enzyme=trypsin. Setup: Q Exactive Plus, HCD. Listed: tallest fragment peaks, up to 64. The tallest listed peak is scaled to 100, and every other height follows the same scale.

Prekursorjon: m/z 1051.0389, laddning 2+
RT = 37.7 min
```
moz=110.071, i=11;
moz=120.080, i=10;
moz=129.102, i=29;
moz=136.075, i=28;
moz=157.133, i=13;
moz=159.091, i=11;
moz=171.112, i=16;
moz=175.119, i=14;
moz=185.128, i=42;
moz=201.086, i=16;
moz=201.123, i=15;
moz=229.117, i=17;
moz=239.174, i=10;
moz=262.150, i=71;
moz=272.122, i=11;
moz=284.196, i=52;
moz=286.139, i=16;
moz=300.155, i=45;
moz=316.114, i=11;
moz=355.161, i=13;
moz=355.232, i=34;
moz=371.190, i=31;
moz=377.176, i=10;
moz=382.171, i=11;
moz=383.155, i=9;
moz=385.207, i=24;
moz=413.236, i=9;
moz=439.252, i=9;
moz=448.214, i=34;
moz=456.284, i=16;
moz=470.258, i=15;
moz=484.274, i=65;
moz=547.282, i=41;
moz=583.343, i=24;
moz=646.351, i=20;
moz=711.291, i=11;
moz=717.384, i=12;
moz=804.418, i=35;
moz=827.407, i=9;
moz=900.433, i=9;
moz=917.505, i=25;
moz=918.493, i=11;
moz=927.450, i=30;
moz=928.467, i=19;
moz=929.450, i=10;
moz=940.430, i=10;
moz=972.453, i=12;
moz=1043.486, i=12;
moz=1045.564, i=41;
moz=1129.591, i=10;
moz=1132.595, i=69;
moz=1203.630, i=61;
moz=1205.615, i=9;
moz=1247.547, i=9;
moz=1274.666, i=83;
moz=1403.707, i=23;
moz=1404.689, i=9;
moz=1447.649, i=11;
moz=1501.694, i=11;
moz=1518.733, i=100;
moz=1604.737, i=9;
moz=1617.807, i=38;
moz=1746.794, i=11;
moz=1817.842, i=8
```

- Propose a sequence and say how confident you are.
  AIVAEVN[Deamidated]EAASGALSAVVADSR
Assignment confidence: confident, 98%

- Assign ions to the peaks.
  175.119 = y1, 262.150 = y2, 377.176 = y3, 448.214 = y4, 547.282 = y5, 646.351 = y6, 717.384 = y7, 804.418 = y8, 917.505 = y9, 1045.564 = y11, 1132.595 = y12, 1203.630 = y13, 1274.666 = y14, 1403.707 = y15, 1518.733 = y16, 1617.807 = y17, 185.128 = b2, 284.196 = b3, 355.232 = b4, 484.274 = b5, 583.343 = b6, 827.407 = b8, 1501.694 = y16-17, 900.433 = y19-18(2+), 157.133 = a2, 456.284 = a5, 171.112 = int. VA, 201.086 = int. AE, 201.123 = int. LS, 229.117 = int. EV, 272.122 = int. EAA, 286.139 = int. VAD, 300.155 = int. VAE, 316.114 = int. N[Deamidated]EA, 385.207 = int. VVAD, 413.236 = int. IVAE

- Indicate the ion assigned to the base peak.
  m/z 1518.733, ion y16, the last 16 residues (NEAASGALSAVVADSR), charge 1+.

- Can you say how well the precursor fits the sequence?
  The theoretical m/z is 1051.0422, which gives an error of -3.2 ppm.